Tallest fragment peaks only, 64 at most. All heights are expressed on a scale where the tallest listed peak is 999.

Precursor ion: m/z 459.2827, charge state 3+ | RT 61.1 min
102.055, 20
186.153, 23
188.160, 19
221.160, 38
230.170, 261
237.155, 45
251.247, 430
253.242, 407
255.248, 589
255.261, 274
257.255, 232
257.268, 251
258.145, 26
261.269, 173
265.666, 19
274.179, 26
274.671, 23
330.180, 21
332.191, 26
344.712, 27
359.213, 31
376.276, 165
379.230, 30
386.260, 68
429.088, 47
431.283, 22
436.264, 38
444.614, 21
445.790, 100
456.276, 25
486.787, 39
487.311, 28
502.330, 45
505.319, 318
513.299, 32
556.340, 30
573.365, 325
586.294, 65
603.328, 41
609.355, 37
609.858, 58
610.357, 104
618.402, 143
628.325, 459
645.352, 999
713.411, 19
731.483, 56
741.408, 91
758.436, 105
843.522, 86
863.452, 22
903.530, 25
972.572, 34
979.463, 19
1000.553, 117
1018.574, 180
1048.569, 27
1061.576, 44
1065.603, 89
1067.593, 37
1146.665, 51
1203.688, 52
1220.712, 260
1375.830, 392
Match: [+229.1629]-SRGDIIEK[+229.1629] (prob. 99%)
PTMs: a TMT 6/10/11-plex tag on the N-terminus and a TMT 6/10/11-plex tag on K8 | Molecular formula: C54[13C]8H108N14[15N]2O18 | Intensity explained: 41% | Cleavages seen: 6 of 7 | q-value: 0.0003 | From protein: Protein disulfide-isomerase A6 (A0A3Q2C8E9) | Residues: 256-263 | Protein's organism: Cyprinodon variegatus | Neutral mass: 1374.826 Da | Stretches of unproven order: S1-R2
Ions assigned: imm. E (102.055), tag ion (230.170), b2++ (237.155), b3++ (265.666), y1+ (376.276), b6++ (436.264), b2-NH3+ (456.276), y2-H2O+ (487.311), a3+ (502.330), y2+ (505.319), b3-NH3+ (513.299), y3+ (618.402), b4-NH3+ (628.325), b4+ (645.352), y4+ (731.483), b5-NH3+ (741.408), b5+ (758.436), y6+ (903.530), p+ (1375.830)

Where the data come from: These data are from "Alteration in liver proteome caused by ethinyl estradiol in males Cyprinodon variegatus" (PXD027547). Sample origin: Cyprinodon variegatus. Experimental condition: run type: fraction series; material: liver; sex: male; TMT mix: 5 ethinyl estradiol 100 ng/L pools and 5 solvent control (DMSO) pools; time: 7 days exposure. The digest was prepared with trypsin. Acquisition instrument: LTQ Orbitrap Elite.